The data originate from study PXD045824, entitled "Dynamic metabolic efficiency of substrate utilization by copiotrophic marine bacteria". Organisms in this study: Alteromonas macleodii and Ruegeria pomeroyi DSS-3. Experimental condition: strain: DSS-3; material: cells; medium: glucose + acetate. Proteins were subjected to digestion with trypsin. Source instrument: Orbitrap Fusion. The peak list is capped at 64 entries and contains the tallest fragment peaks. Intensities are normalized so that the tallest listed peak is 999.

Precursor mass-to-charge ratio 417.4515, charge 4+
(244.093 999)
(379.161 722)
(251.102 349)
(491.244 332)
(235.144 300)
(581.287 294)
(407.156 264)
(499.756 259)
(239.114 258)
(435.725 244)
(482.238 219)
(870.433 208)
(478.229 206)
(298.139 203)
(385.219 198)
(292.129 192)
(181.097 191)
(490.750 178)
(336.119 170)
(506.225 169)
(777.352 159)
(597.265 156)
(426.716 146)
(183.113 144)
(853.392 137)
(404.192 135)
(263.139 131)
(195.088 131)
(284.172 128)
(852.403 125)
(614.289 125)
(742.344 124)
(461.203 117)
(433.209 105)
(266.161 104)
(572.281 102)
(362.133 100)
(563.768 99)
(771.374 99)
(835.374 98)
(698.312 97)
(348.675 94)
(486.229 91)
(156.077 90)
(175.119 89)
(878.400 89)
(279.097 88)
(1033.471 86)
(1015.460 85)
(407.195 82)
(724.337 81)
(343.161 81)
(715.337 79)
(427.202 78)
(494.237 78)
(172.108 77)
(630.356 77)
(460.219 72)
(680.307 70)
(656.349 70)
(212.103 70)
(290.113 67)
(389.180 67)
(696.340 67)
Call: AGDYVYQVDRDTHK - near certain
Modified residues: none | Elemental formula: C72H107N21O25 | Monoisotopic mass: 1665.7747 Da | Precursor mass error: +1.3 ppm | Taxon: Ruegeria pomeroyi | Neutral mass: 1665.777 Da
Fragment assignments: 244.093 (b3) | 379.161 (a4) | 491.244 (y8-NH3++) | 581.287 (y9++) | 407.156 (b4) | 499.756 (y8++) | 435.725 (y7++) | 482.238 (y4-H2O) | 478.229 (a5) | 385.219 (y3) | 490.750 (y8-H2O++) | 336.119 (internal GDY) | 506.225 (b5) | 426.716 (y7-H2O++) | 284.172 (y2) | 266.161 (y2-H2O) | 572.281 (y9-H2O++) | 771.374 (y6) | 486.229 (internal VDRD) | 878.400 (b8-H2O) | 343.161 (internal QVD) | 656.349 (y5)